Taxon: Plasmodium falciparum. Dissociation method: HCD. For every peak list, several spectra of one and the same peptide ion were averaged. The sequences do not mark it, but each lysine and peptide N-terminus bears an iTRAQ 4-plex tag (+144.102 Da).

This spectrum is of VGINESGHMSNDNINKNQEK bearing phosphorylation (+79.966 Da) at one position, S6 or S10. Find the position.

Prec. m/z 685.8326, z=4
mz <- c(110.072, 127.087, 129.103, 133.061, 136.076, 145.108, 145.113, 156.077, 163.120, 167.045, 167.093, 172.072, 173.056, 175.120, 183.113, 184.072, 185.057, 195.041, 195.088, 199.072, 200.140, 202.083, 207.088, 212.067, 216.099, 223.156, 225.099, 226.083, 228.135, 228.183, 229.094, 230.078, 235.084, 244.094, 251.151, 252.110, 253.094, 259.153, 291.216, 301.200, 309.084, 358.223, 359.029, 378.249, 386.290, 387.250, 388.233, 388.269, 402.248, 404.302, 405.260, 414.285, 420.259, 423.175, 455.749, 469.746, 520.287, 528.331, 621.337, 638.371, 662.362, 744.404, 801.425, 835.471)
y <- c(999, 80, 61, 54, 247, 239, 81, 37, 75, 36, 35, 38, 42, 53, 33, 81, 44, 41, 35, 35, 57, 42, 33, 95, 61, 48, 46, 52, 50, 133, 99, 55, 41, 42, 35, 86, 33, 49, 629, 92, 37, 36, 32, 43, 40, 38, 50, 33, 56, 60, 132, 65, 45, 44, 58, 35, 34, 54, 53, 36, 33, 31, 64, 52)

The modification is located at S10, i.e. VGINESGHMS(ph)NDNINKNQEK. There is a fit between b8 2+ at 469.746 and b7 at 801.425 and S10, and none between b8 2+ at 469.746 and b7 at 801.425 and S6.

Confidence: 0.98
Fragment assignments: imm. H (110.072), whole tag (145.108), int GH-CO (167.093), int GH (195.088), int IN-CO (200.140), int ND-CO (202.083), int NE-CO (216.099), int NE-H2O (226.083), int IN (228.135), int ND (230.078), int NE (244.094), y1 (291.216), b2 (301.200), a3 (386.290), int NK (387.250), y2-H2O (402.248), b3 (414.285), y2 (420.259), b8 2+ (469.746), b4 (528.331), y8 2+ (638.371), y4 (662.362), b6 (744.404), b7 (801.425)